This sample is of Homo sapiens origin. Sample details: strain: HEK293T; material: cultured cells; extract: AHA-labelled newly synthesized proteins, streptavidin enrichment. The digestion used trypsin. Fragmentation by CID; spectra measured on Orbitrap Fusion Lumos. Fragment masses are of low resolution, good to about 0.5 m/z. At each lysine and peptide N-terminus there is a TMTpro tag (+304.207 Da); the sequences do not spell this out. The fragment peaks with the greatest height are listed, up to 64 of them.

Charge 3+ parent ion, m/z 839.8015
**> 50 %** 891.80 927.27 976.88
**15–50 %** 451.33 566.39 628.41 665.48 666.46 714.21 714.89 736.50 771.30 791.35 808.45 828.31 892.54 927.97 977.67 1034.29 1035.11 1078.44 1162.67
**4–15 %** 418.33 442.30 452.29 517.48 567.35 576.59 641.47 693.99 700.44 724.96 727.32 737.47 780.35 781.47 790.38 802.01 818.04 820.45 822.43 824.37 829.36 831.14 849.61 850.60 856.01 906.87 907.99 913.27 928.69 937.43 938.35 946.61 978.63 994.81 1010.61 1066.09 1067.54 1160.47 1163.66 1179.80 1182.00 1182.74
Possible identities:
#1 HPAGQQLDEFLQLAVDK: 99%
Modifications: only the fixed ones
Calculated monoisotopic mass: 2516.3884 Da
Share of listed intensity explained: 50%
Backbone bonds with an ion: 8 of 16
From protein: MMS19 nucleotide excision repair protein homolog (MMS19, Q96T76)
Residues: 768-784
Organism: Homo sapiens
Measured neutral mass: 2516.383 Da
Residues whose order the peaks leave open: P2-D8, E9-L11
Fragment annotation:
442.30  b1
451.33  y1
452.29  y1 iso1
566.39  y2
567.35  y2 iso1
576.59  b8^2
665.48  y3
666.46  y3 iso1
736.50  y4
737.47  y4 iso1
771.30  b11^2
849.61  y5
891.80  b13^2
927.27  b14^2
976.88  b15^2
977.67  y6
978.63  y6 iso1
1034.29  b16^2